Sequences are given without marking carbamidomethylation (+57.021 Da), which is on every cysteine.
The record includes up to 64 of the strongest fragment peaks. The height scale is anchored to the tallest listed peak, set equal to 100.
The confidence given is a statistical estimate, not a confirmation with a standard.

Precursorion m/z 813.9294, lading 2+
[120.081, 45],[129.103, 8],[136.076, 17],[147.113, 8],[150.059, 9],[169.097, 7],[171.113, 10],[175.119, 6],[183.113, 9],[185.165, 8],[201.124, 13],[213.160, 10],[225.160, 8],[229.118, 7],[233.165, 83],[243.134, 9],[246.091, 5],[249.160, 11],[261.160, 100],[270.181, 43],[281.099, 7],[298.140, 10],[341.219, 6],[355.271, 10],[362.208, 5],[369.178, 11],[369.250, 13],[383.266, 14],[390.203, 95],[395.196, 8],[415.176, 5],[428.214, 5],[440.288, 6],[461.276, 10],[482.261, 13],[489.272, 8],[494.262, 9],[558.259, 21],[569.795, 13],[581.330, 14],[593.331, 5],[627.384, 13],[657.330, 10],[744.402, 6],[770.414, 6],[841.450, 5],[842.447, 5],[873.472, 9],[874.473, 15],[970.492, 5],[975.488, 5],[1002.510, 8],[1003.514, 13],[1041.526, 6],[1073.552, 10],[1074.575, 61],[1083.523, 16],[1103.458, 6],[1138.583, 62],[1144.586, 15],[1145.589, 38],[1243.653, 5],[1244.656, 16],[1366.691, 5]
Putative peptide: FLEVPAEALVYTM(ox)K
Certainty: 99%
Modified residues: oxidation on M13 | Elemental formula: C76H119N15O22S | Precursor mass error: +4.2 ppm | Bonds covered: 10 of 13 | Taxon: Photorhabdus laumondii | Order taken from the database: F1-L2, A6-E7, T12-M13
Peak labels: {"147.113": "y1+", "395.196": "y3+", "558.259": "y4+", "657.330": "y5+", "770.414": "y6+", "841.450": "y7+", "1041.526": "y9+", "1138.583": "y10+", "569.795": "y10++", "1366.691": "y12+", "261.160": "b2+", "390.203": "b3+", "489.272": "b4+", "129.103": "y1-H2O+", "494.262": "y4-CH4SO+", "593.331": "y5-CH4SO+", "1074.575": "y10-CH4SO+", "233.165": "a2+", "362.208": "a3+", "461.276": "a4+", "169.097": "int. PA", "185.165": "int. LV-CO", "201.124": "int. EV-CO", "213.160": "int. LV", "229.118": "int. EV", "243.134": "int. LE", "298.140": "int. PAE", "369.178": "int. PAEA", "482.261": "int. PAEAL", "581.330": "int. PAEALV", "120.081": "immonium F", "136.076": "immonium Y", "842.447": "y7+ M+1"}
Probable second peptide in the scan: IGVLVAAEGANEELIK, charge 2, m/z 813.46; its peaks: b2+ 171.113, b3+ 270.181, b4+ 383.266, y8+ 873.472, y9+ 1002.510, y10+ 1073.552, y11+ 1144.586, y12+ 1243.653

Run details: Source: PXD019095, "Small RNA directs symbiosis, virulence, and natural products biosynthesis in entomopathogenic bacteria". The origin of the sample is Photorhabdus laumondii. The peptides result from digestion with trypsin. The mass spectrometer used for acquisition was Q Exactive.